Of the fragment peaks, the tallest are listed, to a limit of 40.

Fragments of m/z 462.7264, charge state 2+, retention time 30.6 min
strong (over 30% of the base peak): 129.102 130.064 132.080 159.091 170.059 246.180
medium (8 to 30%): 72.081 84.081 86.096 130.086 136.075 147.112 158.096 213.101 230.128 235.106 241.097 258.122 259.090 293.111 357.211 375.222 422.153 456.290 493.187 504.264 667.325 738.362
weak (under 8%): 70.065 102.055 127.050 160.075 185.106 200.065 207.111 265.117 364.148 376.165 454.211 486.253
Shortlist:
  WAYEEVK, 0.99
PTMs: none
Precursor error: -0.7 ppm
Explained intensity: 65%
Bonds covered: 6 of 6
Species: Phaeodactylum tricornutum
Measured neutral mass: 923.438 Da
Stretches of unproven order: none
Peak labels:
mz,ion
72.08,imm. V
84.08,imm. K-NH3
102.06,imm. E
129.10,y1-H2O
130.09,y1-NH3
136.08,imm. Y
147.11,y1
159.09,imm. W
207.11,internal-AY-CO
230.13,a2
235.11,internal-AY
246.18,y2
258.12,b2
259.09,internal-EE
265.12,internal-YE-CO
293.11,internal-YE
357.21,y3-H2O
364.15,internal-AYE
375.22,y3
422.15,internal-YEE
454.21,p-NH3²⁺
486.25,y4-H2O
493.19,internal-AYEE
504.26,y4
667.33,y5
738.36,y6

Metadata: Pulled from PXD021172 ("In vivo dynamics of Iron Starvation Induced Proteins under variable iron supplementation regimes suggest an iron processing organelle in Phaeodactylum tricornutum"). The sample originates from Phaeodactylum tricornutum. Conditions of this sample: material: cells. The digesting enzyme was trypsin. Source instrument: Q Exactive Plus.